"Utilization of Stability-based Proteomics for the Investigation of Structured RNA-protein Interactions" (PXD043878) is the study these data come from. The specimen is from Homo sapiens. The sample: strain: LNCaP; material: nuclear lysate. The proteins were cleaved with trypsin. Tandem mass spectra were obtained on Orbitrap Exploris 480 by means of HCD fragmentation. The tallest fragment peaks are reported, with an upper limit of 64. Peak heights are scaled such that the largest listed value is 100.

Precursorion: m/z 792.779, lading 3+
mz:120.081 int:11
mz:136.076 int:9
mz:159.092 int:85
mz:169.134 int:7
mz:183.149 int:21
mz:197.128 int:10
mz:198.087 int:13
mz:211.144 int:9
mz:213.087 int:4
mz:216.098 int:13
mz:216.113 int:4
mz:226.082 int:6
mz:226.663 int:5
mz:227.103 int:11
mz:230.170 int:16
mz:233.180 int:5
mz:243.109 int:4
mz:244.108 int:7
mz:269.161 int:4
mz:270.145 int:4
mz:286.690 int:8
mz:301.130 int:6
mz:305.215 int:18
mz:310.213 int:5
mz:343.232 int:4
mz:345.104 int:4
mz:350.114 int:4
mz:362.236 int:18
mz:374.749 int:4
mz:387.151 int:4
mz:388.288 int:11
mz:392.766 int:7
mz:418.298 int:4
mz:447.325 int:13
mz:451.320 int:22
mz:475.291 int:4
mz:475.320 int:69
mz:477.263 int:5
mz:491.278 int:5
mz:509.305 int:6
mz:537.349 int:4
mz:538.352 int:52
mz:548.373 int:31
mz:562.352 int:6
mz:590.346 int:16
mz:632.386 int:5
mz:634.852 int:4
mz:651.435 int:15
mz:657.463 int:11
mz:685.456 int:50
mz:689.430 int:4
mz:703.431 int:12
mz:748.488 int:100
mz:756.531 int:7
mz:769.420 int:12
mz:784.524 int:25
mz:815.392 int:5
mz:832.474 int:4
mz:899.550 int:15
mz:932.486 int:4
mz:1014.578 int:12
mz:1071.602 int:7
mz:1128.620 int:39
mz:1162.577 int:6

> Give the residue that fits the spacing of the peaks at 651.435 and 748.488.
The distance between the peaks is 97.053, which fits the residue mass of proline (P), 97.053.

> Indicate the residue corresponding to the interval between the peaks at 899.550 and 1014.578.
The peaks are 115.028 apart, matching aspartate (D) with residue mass 115.027.

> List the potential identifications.
* (+304.21)-GLPLVDDGGWNTVPISK(+304.21)	confident

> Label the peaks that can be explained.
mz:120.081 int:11 n/a
mz:136.076 int:9 n/a
mz:159.092 int:85 Imm-W
mz:169.134 int:7 int. VP-CO
mz:183.149 int:21 int. LP-CO
mz:197.128 int:10 int. VP
mz:198.087 int:13 int. NT-H2O
mz:211.144 int:9 int. LP
mz:213.087 int:4 n/a
mz:216.098 int:13 int. NT
mz:216.113 int:4 int. GW-CO
mz:226.082 int:6 n/a
mz:226.663 int:5 n/a
mz:227.103 int:11 n/a
mz:230.170 int:16 n/a
mz:233.180 int:5 n/a
mz:243.109 int:4 n/a
mz:244.108 int:7 int. GW
mz:269.161 int:4 n/a
mz:270.145 int:4 n/a
mz:286.690 int:8 n/a
mz:301.130 int:6 int. WN
mz:305.215 int:18 intact tag
mz:310.213 int:5 int. PLV
mz:343.232 int:4 n/a
mz:345.104 int:4 int. DDGG
mz:350.114 int:4 n/a
mz:362.236 int:18 b1
mz:374.749 int:4 y4(2+)
mz:387.151 int:4 int. VDDG
mz:388.288 int:11 n/a
mz:392.766 int:7 n/a
mz:418.298 int:4 n/a
mz:447.325 int:13 a2
mz:451.320 int:22 y1
mz:475.291 int:4 n/a
mz:475.320 int:69 b2
mz:477.263 int:5 n/a
mz:491.278 int:5 n/a
mz:509.305 int:6 n/a
mz:537.349 int:4 n/a
mz:538.352 int:52 y2
mz:548.373 int:31 n/a
mz:562.352 int:6 n/a
mz:590.346 int:16 n/a
mz:632.386 int:5 n/a
mz:634.852 int:4 n/a
mz:651.435 int:15 y3
mz:657.463 int:11 a4
mz:685.456 int:50 b4
mz:689.430 int:4 n/a
mz:703.431 int:12 n/a
mz:748.488 int:100 y4
mz:756.531 int:7 a5
mz:769.420 int:12 n/a
mz:784.524 int:25 b5
mz:815.392 int:5 n/a
mz:832.474 int:4 n/a
mz:899.550 int:15 b6
mz:932.486 int:4 n/a
mz:1014.578 int:12 b7
mz:1071.602 int:7 b8
mz:1128.620 int:39 b9
mz:1162.577 int:6 n/a

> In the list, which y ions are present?
y1, y2, y3 and y4.

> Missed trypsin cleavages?
No site was missed.

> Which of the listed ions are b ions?
b1, b2, b4, b5, b6, b7, b8 and b9.

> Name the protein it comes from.
Eukaryotic translation initiation factor 4 gamma 1 (EIF4G1, Q04637), residues 1043 to 1059.